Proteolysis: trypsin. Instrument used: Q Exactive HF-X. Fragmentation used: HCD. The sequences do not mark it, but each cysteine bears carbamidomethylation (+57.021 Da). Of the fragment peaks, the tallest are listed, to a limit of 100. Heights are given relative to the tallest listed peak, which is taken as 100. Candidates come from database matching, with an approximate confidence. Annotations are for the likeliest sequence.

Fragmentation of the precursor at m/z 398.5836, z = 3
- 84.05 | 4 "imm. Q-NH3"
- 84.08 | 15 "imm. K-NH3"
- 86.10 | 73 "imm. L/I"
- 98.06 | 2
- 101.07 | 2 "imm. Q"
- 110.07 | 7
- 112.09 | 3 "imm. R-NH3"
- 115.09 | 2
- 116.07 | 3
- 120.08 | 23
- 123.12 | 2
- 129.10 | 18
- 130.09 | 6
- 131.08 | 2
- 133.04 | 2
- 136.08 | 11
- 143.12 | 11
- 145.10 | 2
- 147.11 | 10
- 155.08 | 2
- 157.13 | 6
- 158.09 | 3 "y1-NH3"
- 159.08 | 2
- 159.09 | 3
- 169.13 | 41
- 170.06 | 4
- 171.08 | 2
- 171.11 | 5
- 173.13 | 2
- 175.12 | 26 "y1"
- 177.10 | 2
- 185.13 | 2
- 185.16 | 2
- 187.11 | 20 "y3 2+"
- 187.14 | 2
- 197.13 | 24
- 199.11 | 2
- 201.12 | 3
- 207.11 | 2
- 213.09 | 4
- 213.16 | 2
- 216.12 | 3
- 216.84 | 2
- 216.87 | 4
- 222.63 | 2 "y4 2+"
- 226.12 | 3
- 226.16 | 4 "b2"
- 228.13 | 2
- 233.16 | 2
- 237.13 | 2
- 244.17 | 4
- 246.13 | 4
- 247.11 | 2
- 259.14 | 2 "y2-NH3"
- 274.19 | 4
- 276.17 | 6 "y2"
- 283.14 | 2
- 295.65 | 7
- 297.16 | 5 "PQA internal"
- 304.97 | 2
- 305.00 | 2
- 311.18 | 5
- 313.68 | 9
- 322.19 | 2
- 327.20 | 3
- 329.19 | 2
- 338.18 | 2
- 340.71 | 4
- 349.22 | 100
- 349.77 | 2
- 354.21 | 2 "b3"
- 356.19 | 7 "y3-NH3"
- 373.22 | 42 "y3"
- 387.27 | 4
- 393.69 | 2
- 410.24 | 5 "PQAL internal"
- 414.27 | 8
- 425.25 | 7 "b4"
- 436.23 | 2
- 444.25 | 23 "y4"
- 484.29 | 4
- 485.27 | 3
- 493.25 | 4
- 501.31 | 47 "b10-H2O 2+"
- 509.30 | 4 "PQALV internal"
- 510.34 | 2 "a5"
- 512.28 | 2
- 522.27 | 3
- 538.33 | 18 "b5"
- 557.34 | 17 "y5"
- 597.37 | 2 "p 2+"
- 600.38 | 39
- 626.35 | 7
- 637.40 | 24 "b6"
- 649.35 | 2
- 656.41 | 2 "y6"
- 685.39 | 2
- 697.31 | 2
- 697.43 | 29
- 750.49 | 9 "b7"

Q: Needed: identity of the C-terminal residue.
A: Arginine, written R.

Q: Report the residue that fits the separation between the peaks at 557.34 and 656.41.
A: With a residue mass of 99.07, valine (V) matches the gap of 99.07.

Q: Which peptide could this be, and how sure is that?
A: KPQALVLAPTR [0.99]

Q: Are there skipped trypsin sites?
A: There are none.

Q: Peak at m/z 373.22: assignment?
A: The signal at m/z 373.22 is annotated y3: the last 3 residues (PTR), charge 1+.